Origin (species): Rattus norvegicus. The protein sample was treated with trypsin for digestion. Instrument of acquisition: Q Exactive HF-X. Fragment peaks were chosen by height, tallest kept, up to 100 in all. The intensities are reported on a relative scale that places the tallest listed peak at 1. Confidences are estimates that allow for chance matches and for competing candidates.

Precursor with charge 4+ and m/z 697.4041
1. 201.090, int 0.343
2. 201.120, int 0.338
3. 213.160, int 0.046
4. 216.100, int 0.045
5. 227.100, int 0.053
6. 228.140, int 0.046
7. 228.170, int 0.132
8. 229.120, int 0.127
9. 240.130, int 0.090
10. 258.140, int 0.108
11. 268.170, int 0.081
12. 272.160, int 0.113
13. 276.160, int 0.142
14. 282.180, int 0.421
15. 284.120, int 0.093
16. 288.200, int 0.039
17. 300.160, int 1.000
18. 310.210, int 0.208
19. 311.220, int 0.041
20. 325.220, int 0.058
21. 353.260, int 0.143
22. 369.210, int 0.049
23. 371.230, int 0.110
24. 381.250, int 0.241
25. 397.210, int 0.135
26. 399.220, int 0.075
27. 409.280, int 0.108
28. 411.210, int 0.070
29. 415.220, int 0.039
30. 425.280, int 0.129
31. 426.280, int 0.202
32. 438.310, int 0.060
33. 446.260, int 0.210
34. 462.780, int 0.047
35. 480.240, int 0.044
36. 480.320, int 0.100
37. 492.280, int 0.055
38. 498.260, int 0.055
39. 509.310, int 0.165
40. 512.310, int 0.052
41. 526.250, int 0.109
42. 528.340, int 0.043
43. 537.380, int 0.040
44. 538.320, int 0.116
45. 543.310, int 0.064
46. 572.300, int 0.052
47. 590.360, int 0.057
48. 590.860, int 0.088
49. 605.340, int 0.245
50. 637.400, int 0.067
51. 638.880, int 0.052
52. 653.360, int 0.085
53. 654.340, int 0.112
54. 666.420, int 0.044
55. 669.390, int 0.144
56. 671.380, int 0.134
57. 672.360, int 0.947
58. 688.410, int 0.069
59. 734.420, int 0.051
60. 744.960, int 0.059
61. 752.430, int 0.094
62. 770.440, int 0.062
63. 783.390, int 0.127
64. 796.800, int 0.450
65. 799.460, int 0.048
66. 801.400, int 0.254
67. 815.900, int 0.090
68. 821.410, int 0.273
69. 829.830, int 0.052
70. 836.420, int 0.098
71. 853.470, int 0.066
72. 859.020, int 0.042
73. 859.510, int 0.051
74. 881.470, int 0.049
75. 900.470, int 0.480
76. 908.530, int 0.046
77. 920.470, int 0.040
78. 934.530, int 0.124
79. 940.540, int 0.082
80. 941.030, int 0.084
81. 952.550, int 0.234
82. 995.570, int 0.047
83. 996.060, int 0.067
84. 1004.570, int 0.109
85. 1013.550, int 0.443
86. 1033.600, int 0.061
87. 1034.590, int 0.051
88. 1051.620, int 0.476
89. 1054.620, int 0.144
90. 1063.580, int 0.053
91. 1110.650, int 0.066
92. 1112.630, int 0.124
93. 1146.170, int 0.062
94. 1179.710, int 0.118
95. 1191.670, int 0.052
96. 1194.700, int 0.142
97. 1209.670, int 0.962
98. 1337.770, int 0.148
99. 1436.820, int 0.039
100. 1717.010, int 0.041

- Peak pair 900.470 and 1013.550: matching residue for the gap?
  gap=113.080; residue=leucine or isoleucine (L/I); residue mass=113.084

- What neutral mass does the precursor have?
  A neutral mass of 2785.587 Da follows from (m/z − 1.00728) × 4.

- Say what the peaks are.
  y2 = 276.16 | y4 = 446.26 | y6 = 672.36 | y7 = 801.40 | y8 = 900.47 | y9 = 1013.55 | y10 = 1112.63 | y11 = 1209.67 | y11^2 = 605.34 | y12 = 1337.77 | y12^2 = 669.39 | y13 = 1436.82 | y17^2 = 940.54 | y18^2 = 1004.57 | y20^2 = 1110.65 | y21^2 = 1146.17 | y22^2 = 1194.70 | y22^3 = 796.80 | y23^3 = 829.83 | b3 = 300.16 | b4 = 399.22 | y2-18 = 258.14 | y3-18 = 371.23 | y6-18 = 654.34 | y7-18 = 783.39 | y11-18 = 1191.67 | y18-18^2 = 995.57 | y18-17^2 = 996.06 | b10-18^2 = 509.31 | a3 = 272.16 | LV internal = 213.16 | VK internal = 228.17 | EV internal = 229.12 | PAL internal = 282.18 | VPAL internal = 381.25 | AEVP internal = 397.21 | PVIV internal = 409.28 | DTVV internal = 415.22 | KPVI internal = 438.31 | PEGIE internal = 526.25

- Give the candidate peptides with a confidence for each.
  {"VAEVPALVQKDTVVKPVIVEPEGIEK": "very high"}

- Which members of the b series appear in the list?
  b3 and b4.